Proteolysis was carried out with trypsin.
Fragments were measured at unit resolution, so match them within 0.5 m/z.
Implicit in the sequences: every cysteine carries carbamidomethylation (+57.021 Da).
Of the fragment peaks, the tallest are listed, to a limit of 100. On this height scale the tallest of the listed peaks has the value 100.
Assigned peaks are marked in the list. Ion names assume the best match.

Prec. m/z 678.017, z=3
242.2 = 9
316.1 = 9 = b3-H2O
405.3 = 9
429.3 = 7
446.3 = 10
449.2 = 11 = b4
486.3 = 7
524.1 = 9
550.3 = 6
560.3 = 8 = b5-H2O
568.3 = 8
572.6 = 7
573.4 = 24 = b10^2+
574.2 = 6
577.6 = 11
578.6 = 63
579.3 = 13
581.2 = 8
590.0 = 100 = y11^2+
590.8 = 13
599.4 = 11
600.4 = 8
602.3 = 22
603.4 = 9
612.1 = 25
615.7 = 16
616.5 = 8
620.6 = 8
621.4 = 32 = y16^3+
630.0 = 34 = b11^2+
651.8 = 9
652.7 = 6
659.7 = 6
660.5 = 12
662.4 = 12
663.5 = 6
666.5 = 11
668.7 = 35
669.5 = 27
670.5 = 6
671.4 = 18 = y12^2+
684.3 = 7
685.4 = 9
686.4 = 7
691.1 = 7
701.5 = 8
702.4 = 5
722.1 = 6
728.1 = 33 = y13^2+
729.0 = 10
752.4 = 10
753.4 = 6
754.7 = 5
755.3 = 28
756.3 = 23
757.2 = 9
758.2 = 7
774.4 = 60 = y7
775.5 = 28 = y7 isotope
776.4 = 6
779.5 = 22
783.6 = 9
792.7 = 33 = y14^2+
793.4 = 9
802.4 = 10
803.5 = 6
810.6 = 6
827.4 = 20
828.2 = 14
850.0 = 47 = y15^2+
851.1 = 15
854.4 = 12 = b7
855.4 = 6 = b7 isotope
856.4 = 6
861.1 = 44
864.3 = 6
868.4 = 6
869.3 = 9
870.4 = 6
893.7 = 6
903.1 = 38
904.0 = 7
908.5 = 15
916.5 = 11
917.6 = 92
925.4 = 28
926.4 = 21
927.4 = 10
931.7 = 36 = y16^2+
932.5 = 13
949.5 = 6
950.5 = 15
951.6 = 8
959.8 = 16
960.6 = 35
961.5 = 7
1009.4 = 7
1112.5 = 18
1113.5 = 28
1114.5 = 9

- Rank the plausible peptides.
  LGYDELYPGHIPTSTLQK - confident

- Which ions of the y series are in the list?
  y7, y11, y12, y13, y14, y15 and y16.